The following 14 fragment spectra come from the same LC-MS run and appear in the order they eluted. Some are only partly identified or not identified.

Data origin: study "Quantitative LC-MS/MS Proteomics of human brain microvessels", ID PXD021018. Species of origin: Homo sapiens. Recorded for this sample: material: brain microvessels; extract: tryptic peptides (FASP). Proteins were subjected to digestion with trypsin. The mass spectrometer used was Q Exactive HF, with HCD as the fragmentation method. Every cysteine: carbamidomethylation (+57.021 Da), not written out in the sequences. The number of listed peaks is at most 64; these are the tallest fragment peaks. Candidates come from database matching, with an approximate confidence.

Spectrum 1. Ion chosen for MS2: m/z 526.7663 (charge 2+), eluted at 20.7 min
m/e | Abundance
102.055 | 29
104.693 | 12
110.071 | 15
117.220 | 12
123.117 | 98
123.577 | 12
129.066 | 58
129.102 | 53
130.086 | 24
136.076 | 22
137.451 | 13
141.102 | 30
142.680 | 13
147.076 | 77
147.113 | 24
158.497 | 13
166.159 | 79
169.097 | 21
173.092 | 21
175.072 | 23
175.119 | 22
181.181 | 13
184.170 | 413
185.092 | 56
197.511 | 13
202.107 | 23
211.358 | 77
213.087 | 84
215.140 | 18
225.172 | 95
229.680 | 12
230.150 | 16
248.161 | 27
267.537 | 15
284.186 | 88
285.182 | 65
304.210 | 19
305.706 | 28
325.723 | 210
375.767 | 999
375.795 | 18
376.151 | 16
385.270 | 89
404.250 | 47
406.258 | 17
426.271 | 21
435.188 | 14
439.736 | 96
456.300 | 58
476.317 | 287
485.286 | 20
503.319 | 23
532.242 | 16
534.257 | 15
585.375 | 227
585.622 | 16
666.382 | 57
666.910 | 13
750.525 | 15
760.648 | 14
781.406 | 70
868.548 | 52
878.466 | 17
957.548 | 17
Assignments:
* 129.10 = y1-H2O
* 130.09 = y1-NH3
* 136.08 = immonium Y
* 147.08 = a2
* 147.11 = y1
* 175.07 = b2
* 230.15 = y2-H2O
* 248.16 = y2
* 404.25 = y4
* 439.74 = y8++
* 503.32 = y5
* 666.38 = y6
* 781.41 = y7
* 878.47 = y8
Peptide: SSPDYVGVTK [highly likely, 90%]
Chemical formula: C46H73N11O17; Precursor mass error: -0.5 ppm; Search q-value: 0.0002; From protein: Laminin subunit alpha-2 (LAMA2, P24043); Observed mass: 1051.518 Da; Residues the ladder does not order: G7-V8

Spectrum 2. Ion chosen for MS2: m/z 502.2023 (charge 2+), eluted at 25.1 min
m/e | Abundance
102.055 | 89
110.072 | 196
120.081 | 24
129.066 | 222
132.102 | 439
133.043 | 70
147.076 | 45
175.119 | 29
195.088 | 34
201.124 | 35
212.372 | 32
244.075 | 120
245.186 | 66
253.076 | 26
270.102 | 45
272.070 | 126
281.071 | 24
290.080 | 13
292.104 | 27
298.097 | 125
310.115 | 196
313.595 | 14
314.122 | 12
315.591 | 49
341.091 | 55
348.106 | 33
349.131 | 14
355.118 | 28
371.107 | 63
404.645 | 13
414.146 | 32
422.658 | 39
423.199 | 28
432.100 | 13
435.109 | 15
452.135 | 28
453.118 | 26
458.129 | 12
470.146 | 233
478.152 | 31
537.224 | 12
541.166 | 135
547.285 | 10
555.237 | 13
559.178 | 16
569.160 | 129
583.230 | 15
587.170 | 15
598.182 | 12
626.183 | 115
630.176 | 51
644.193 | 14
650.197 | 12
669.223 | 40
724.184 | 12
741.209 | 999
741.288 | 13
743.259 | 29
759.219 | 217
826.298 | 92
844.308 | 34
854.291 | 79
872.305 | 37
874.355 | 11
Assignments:
* 102.06 = a1
* 110.07 = immonium H
* 132.10 = y1
* 133.04 = immonium C(cam)
* 195.09 = internal HG
* 245.19 = y2
* 270.10 = internal CH-CO
* 272.07 = b2-H2O
* 290.08 = b2
* 298.10 = internal CH
* 310.12 = internal HGD
* 313.60 = b5-H2O++
* 355.12 = internal CHG
* 371.11 = b6-H2O++
* 423.20 = internal HGDL
* 432.10 = b3-H2O
* 458.13 = internal CCH
* 470.15 = internal CHGD
* 559.18 = a4
* 569.16 = b4-H2O
* 587.17 = b4
* 626.18 = b5-H2O
* 644.19 = b5
* 741.21 = b6-H2O
* 759.22 = b6
* 844.31 = a7
* 854.29 = b7-H2O
* 872.31 = b7
* 874.36 = y7
Peptide: ECCHGDLL [almost certain, 99%]
Chemical formula: C39H62N12O15S2; Precursor mass error: +0.1 ppm; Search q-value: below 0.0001; Observed mass: 1002.390 Da; Residues the ladder does not order: C3-H4

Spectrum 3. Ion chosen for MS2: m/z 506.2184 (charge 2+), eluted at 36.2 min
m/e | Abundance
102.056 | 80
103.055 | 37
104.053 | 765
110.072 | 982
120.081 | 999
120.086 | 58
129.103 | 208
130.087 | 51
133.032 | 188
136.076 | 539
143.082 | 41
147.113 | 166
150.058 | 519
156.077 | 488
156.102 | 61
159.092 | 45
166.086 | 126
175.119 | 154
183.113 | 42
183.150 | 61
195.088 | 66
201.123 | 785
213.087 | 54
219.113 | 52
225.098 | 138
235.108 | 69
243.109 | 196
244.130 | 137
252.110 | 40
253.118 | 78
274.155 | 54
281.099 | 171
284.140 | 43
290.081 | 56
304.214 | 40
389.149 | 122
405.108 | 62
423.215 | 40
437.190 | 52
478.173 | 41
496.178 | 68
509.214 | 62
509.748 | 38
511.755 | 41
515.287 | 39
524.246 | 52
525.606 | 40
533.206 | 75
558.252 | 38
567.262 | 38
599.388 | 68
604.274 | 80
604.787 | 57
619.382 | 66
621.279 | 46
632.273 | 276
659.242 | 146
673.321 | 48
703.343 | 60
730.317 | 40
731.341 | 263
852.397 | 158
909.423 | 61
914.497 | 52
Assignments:
* 102.06 = immonium E
* 104.05 = immonium M
* 150.06 = y1
* 244.13 = b2
* 281.10 = y2
* 389.15 = internal CEV
* 405.11 = internal DCE
* 533.21 = b4
* 604.27 = a5
* 632.27 = b5
* 703.34 = a6
* 731.34 = b6
Peptide: KDCEVVMM [almost certain, 99%]
Chemical formula: C40H70N10O14S3; Precursor mass error: -1.2 ppm; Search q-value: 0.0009; From protein: Heterogeneous nuclear ribonucleoprotein U (HNRNPU, Q00839); Observed mass: 1010.422 Da; Residues the ladder does not order: K1-D2, C3-E4

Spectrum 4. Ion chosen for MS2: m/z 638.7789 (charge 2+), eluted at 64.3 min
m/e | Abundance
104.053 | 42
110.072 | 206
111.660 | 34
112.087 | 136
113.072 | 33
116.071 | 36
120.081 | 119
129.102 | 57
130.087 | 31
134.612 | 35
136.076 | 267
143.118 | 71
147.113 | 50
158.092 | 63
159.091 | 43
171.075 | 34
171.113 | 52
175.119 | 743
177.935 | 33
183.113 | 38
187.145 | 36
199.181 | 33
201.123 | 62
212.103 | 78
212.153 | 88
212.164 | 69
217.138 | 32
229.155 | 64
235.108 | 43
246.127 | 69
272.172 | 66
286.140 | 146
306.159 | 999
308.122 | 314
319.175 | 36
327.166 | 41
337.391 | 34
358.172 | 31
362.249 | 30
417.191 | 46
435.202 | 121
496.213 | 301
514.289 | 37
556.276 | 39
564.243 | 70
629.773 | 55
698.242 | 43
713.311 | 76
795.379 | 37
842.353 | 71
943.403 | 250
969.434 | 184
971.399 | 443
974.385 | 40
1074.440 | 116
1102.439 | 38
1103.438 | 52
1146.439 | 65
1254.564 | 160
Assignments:
* 104.05 = immonium M
* 112.09 = immonium R-NH3
* 136.08 = immonium Y
* 143.12 = a2
* 158.09 = y1-NH3
* 171.11 = b2
* 175.12 = y1
* 306.16 = y2
* 308.12 = b3
* 417.19 = y3-H2O
* 435.20 = y3
* 564.24 = y4
* 629.77 = precursor-H2O++
* 713.31 = b6
* 842.35 = b7
* 943.40 = a8
* 969.43 = y7
* 971.40 = b8
* 1074.44 = a9
* 1102.44 = b9
* 1146.44 = y9-NH3
Peptide: LGDLYEEEMR with a sodium ion in place of a proton (+21.982 Da) (unlocalised) [highly likely, 90%]
From protein: Vimentin (VIM, P08670); Observed mass: 1275.543 Da

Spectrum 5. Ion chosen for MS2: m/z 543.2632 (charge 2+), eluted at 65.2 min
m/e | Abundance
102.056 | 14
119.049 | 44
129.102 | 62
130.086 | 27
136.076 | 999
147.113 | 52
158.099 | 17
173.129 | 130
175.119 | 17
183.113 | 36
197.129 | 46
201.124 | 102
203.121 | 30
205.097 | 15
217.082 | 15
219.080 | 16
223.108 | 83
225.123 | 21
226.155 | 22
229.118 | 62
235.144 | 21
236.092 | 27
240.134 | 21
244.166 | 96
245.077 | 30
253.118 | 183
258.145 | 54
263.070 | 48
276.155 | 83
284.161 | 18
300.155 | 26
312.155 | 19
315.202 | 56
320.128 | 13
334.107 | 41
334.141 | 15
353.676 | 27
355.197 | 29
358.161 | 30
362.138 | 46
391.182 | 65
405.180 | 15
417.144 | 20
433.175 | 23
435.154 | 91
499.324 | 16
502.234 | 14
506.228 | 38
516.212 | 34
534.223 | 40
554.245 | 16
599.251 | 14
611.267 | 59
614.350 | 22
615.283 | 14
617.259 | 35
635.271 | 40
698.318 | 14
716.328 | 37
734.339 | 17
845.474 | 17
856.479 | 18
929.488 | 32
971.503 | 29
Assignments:
* 136.08 = immonium Y
* 173.13 = a2
* 183.11 = b2-H2O
* 201.12 = b2
* 219.08 = internal AM[Oxidation]
* 253.12 = y2
* 263.07 = internal M[Oxidation]D
* 284.16 = b3-H2O
* 320.13 = internal TAM[Oxidation]
* 334.11 = internal AM[Oxidation]D
* 355.20 = b4-H2O
* 362.14 = internal M[Oxidation]DV
* 433.18 = internal AM[Oxidation]DV
* 435.15 = internal TAM[Oxidation]D
* 502.23 = b5-H2O
* 617.26 = b6-H2O
* 635.27 = b6
* 716.33 = b7-H2O
* 734.34 = b7
Peptide: TVTAM[Oxidation]DVVYA [more likely than not, 75%]
Observed mass: 1084.512 Da

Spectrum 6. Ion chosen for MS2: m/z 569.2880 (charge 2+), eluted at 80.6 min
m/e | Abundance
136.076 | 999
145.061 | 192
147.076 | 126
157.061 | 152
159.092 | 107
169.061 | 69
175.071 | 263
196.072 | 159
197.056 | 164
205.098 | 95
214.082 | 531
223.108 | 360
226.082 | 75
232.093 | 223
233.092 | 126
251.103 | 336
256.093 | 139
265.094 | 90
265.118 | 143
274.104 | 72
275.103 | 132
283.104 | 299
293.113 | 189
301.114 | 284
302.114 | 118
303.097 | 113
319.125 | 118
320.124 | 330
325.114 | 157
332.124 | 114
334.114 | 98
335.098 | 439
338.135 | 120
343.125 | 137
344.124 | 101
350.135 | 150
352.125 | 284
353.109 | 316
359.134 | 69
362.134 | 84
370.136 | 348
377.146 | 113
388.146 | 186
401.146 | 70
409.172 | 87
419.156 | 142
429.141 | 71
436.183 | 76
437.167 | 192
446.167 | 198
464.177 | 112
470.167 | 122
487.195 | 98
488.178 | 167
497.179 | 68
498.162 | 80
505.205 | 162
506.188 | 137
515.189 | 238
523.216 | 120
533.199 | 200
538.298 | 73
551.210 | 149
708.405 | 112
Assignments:
* 136.08 = immonium Y
* 159.09 = immonium W
* 226.08 = b2-H2O
* 470.17 = b4-NH3
* 487.20 = b4
* 538.30 = y4
* 708.41 = y6
Peptide: ENWGLVTYR [about even, 50%]
Observed mass: 1136.561 Da

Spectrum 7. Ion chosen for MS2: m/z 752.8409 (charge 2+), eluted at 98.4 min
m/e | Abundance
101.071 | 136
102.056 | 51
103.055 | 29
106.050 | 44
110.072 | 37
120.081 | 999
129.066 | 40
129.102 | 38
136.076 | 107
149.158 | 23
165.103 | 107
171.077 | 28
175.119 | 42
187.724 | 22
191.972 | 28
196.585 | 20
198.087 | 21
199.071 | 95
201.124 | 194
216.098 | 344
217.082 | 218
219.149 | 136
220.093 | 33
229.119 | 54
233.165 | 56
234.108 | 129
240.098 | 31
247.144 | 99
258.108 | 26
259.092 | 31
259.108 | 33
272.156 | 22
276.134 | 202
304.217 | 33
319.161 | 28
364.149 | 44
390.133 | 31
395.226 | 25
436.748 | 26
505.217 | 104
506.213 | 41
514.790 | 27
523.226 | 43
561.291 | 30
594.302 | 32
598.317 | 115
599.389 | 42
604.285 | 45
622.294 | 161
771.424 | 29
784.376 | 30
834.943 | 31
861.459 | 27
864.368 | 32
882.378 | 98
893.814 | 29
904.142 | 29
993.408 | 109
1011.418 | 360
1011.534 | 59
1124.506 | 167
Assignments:
* 101.07 = immonium Q
* 102.06 = a1
* 106.05 = y1
* 110.07 = immonium H
* 120.08 = immonium F
* 216.10 = y2-H2O
* 217.08 = y2-NH3
* 234.11 = y2
* 240.10 = b2-H2O
* 258.11 = b2
* 259.09 = internal EE
* 276.13 = internal FQ
* 364.15 = y3-NH3
* 390.13 = internal MEE
* 505.22 = b4-H2O
* 506.21 = b8++
* 523.23 = b4
* 594.30 = a5
* 604.29 = b5-H2O
* 622.29 = b5
* 864.37 = b7-H2O
* 882.38 = b7
* 993.41 = b8-H2O
* 1011.42 = b8
* 1124.51 = b9
Peptide: EQQHVMEELFQS [almost certain, 99%]
Chemical formula: C64H97N17O23S; Precursor mass error: +0.6 ppm; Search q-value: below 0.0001; From protein: DNA-dependent protein kinase catalytic subunit (PRKDC, P78527); Observed mass: 1503.667 Da; Residues the ladder does not order: E1-Q2, Q3-H4, M6-E7

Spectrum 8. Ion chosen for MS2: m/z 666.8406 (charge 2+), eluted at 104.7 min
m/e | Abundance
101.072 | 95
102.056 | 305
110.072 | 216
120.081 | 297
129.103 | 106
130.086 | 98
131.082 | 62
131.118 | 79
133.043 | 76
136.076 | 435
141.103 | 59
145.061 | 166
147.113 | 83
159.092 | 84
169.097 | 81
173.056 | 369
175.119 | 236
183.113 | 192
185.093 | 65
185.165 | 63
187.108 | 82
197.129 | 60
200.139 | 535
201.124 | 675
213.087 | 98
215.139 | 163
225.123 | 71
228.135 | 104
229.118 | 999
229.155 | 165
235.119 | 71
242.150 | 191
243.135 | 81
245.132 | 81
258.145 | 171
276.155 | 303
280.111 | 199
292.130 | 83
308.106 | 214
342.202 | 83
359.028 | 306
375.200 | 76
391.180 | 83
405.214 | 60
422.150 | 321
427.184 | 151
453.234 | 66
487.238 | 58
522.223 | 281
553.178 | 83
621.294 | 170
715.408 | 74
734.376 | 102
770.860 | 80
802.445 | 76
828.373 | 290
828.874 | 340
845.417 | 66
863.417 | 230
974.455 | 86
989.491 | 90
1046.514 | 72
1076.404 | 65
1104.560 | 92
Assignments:
* 101.07 = immonium Q
* 102.06 = immonium E
* 129.10 = y1-H2O
* 130.09 = y1-NH3
* 147.11 = y1
* 201.12 = a2
* 229.12 = b2
* 258.15 = y2-H2O
* 276.16 = y2
* 342.20 = b3
* 391.18 = y3
* 453.23 = b4-NH3
* 487.24 = y8-H2O++
* 522.22 = y4
* 621.29 = y5
* 734.38 = y6
* 863.42 = y7
* 974.46 = y8-NH3
* 1104.56 = y9
Peptide: VELQELVMDEK [almost certain, 99%]
Chemical formula: C57H97N13O21S; Precursor mass error: +1.8 ppm; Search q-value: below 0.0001; From protein: Band 3 anion transport protein (SLC4A1, P02730); Observed mass: 1331.667 Da; Residues the ladder does not order: V1-E2

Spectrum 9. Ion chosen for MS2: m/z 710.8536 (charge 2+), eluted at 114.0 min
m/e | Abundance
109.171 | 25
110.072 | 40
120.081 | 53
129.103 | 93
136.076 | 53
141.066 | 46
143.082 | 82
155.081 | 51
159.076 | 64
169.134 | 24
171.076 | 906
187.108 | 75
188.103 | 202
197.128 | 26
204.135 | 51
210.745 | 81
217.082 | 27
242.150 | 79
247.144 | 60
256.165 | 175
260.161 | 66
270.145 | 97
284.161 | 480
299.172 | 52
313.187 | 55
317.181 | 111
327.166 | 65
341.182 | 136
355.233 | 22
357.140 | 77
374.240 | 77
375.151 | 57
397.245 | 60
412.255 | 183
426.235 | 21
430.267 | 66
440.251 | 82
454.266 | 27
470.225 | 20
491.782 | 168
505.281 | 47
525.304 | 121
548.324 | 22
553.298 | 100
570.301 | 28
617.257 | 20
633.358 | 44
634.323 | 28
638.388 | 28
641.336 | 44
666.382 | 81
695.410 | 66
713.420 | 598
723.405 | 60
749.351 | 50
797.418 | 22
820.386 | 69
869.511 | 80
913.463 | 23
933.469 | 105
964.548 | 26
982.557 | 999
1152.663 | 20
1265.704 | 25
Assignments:
* 129.10 = y1-H2O
* 141.07 = b2-H2O
* 159.08 = b2
* 187.11 = y2-NH3
* 204.14 = y2
* 357.14 = b4-H2O
* 374.24 = y4
* 375.15 = b4
* 470.23 = b5-H2O
* 505.28 = y5
* 634.32 = y6
* 749.35 = y7
* 820.39 = y8
* 933.47 = y9
Peptide: GTDTILADEMGLGK [highly likely, 90%]
Chemical formula: C59H101N15O23S; Precursor mass error: +0.8 ppm; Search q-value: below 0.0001; Observed mass: 1419.693 Da; Residues the ladder does not order: G1-T2, D3-T4, G11-L12, G13-K14

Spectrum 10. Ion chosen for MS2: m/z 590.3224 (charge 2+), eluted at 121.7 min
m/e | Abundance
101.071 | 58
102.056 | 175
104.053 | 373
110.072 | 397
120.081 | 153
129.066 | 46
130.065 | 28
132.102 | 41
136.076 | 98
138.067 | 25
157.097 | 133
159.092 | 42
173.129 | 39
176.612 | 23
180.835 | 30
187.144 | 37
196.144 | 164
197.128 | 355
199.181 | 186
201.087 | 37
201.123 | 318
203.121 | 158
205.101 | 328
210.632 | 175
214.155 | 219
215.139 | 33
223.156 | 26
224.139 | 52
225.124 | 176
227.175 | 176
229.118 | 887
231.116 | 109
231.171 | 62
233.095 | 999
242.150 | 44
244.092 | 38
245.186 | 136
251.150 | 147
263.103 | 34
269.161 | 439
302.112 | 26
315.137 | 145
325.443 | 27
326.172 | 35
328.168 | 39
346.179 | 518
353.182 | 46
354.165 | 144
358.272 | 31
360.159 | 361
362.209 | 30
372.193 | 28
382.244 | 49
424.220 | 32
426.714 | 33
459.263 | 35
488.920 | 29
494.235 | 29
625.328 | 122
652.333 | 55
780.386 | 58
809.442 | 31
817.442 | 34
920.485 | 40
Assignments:
* 101.07 = a1
* 102.06 = immonium E
* 110.07 = immonium H
* 132.10 = y1
* 214.16 = a2
* 224.14 = b2-H2O
* 225.12 = b2-NH3
* 242.15 = b2
* 251.15 = y2-H2O
* 269.16 = y2
* 353.18 = b3-H2O
* 354.17 = b3-NH3
* 382.24 = y3
* 424.22 = b4-H2O
* 494.24 = internal DQLH
* 625.33 = y5
* 652.33 = b6-H2O
* 780.39 = b7-H2O
* 920.49 = y8-H2O
Peptide: QLEAIDQLHL [almost certain, 99%]
Chemical formula: C52H86N14O17; Precursor mass error: +0.6 ppm; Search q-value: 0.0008; From protein: Alpha-actinin-4 (ACTN4, O43707); Observed mass: 1178.630 Da; Residues the ladder does not order: Q1-L2, E3-I5, D6-Q7

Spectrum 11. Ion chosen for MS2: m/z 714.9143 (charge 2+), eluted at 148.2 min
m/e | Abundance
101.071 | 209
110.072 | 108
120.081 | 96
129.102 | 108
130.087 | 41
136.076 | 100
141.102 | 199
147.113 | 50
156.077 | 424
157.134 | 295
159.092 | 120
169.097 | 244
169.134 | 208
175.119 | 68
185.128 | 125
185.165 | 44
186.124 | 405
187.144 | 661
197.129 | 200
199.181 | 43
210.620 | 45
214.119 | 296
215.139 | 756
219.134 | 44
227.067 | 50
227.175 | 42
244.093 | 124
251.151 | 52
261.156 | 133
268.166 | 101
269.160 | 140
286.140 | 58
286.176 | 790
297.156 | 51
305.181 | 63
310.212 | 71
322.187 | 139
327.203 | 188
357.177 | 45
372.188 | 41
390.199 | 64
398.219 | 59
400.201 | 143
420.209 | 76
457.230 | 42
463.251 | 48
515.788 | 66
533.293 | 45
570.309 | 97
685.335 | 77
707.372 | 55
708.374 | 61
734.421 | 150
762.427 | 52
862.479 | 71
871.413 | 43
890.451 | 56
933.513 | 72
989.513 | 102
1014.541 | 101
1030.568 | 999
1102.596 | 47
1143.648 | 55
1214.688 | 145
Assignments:
* 101.07 = immonium Q
* 120.08 = immonium F
* 141.10 = internal PA-CO
* 157.13 = internal IA-CO
* 169.10 = internal PA
* 175.12 = y1
* 185.13 = internal IA
* 187.14 = a2
* 197.13 = b2-H2O
* 199.18 = internal LI-CO
* 215.14 = b2
* 227.18 = internal LI
* 268.17 = b3-H2O
* 286.18 = b3
* 297.16 = internal PAQ
* 322.19 = y2
* 390.20 = internal IEF
* 515.79 = y9++
* 734.42 = y6
* 862.48 = y7
* 933.51 = y8
* 1030.57 = y9
* 1143.65 = y10
* 1214.69 = y11
Peptide: TIALPAQGLIEFR [almost certain, 99%]
Chemical formula: C66H109N17O18; Precursor mass error: +0.3 ppm; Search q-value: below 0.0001; Observed mass: 1427.814 Da; Residues the ladder does not order: T1-I2, G8-E11

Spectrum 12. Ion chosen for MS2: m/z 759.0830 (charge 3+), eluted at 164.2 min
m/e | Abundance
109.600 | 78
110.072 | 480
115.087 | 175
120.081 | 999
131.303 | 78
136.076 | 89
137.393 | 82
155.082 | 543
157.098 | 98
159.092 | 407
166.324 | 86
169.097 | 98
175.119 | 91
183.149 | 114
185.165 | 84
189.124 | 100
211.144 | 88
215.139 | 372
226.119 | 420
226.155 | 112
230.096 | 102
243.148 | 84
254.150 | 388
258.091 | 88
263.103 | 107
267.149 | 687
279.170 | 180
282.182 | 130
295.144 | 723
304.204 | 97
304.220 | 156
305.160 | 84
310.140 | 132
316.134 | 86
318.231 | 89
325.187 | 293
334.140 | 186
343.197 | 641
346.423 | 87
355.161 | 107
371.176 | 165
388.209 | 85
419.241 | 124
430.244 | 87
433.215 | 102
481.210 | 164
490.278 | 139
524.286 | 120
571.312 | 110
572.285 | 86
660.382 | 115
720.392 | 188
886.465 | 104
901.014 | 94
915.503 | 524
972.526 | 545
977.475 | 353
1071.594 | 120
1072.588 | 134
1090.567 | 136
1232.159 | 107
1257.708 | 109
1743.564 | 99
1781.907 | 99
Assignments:
* 120.08 = immonium F
* 175.12 = y1
* 183.15 = a2
* 211.14 = b2
* 254.15 = internal VGP
* 282.18 = internal IAP
* 305.16 = y2-NH3
* 310.14 = internal PPD
* 343.20 = internal TGIA
* 371.18 = internal LPC
* 419.24 = y3
* 490.28 = y4
* 660.38 = y6
* 720.39 = b7
* 915.50 = y9
* 972.53 = y10
* 977.48 = b9
* 1071.59 = y11
* 1090.57 = b10
Peptide: LPPDPSLPCILVGPGTGIAPFR with an M+1 precursor [almost certain, 99%]
Chemical formula: C105H168N26O28S; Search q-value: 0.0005; From protein: Nitric oxide synthase 3 (NOS3, P29474); Observed mass: 2274.227 Da (M+1 peak); Residues the ladder does not order: L1-P2, P3-L7, P8-C9, P14-T16, G17-I18, P20-F21

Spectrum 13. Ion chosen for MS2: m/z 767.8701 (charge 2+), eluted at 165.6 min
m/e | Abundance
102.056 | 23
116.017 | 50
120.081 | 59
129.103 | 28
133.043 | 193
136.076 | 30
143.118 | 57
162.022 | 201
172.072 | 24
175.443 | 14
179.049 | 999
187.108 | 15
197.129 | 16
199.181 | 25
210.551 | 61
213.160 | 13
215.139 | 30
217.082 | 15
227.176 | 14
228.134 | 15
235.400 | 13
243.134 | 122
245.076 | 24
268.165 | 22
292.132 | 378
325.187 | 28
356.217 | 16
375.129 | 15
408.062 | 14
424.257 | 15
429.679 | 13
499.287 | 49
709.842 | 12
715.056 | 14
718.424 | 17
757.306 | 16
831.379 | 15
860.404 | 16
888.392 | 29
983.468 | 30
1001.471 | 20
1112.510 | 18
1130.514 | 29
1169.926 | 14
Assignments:
* 102.06 = immonium E
* 133.04 = immonium C(cam)
* 143.12 = a2
* 179.05 = y1
* 199.18 = internal LI-CO
* 215.14 = internal IE-CO
* 217.08 = internal TD
* 227.18 = internal LI
* 228.13 = b3
* 243.13 = internal IE
* 245.08 = internal DE
* 292.13 = y2
* 356.22 = internal LIE
* 757.31 = b8-H2O
* 888.39 = b9
* 983.47 = b10-H2O
* 1001.47 = b10
* 1112.51 = b11-H2O
* 1130.51 = b11
Peptide: GLGTDEDSLIEIIC [highly likely, 90%]
Chemical formula: C64H107N15O26S; Precursor mass error: +1.6 ppm; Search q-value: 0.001; Observed mass: 1533.726 Da; Residues the ladder does not order: G1-G3, T4-L9

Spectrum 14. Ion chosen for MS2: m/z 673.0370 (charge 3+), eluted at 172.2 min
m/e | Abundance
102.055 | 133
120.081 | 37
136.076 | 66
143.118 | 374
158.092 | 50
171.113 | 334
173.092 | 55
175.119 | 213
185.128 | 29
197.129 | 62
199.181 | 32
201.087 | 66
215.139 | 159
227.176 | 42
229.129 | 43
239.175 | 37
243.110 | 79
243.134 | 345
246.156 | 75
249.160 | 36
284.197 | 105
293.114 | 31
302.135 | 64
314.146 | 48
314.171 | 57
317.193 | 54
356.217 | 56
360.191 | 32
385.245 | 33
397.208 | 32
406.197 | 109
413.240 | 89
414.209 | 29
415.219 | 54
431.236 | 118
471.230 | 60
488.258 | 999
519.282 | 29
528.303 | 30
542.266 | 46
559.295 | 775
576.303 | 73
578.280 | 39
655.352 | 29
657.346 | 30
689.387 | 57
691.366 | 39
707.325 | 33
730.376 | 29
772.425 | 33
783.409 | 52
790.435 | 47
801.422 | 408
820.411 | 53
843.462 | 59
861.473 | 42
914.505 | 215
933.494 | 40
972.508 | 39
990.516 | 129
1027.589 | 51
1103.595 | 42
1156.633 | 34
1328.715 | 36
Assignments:
* 102.06 = immonium E
* 136.08 = immonium Y
* 143.12 = a2
* 158.09 = y1-NH3
* 171.11 = b2
* 173.09 = internal TA
* 175.12 = y1
* 185.13 = internal LA
* 197.13 = internal LT-H2O
* 199.18 = internal IL-CO
* 201.09 = internal AE
* 215.14 = internal LT
* 227.18 = internal IL
* 229.13 = y2-NH3
* 243.11 = internal AGN
* 243.13 = internal LE
* 246.16 = y2
* 284.20 = b3
* 293.11 = internal EY
* 302.14 = internal TAE
* 314.15 = internal AGNA
* 314.17 = internal AEI
* 317.19 = y3
* 356.22 = internal EIL
* 385.25 = a4
* 406.20 = internal LEY
* 413.24 = b4
* 414.21 = y4-NH3
* 415.22 = internal LTAE
* 431.24 = y4
* 471.23 = y5-NH3
* 488.26 = y5
* 519.28 = internal LEYL
* 542.27 = y6-NH3
* 559.30 = y6
* 576.30 = b5
* 655.35 = y7-NH3
* 689.39 = b6
* 772.43 = b7-H2O
* 783.41 = y8-H2O
* 790.44 = b7
* 801.42 = y8
* 843.46 = b8-H2O
* 861.47 = b8
* 914.51 = y9
* 972.51 = b9-H2O
* 990.52 = b9
* 1027.59 = y10
* 1103.60 = b10
* 1156.63 = y11
* 1328.72 = y13
Peptide: AVLEYLTAEILELAGNAAR [almost certain, 99%]
Chemical formula: C90H149N23O29; Precursor mass error: +0.0 ppm; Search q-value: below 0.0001; Observed mass: 2016.089 Da; Residues the ladder does not order: A1-V2, E12-L13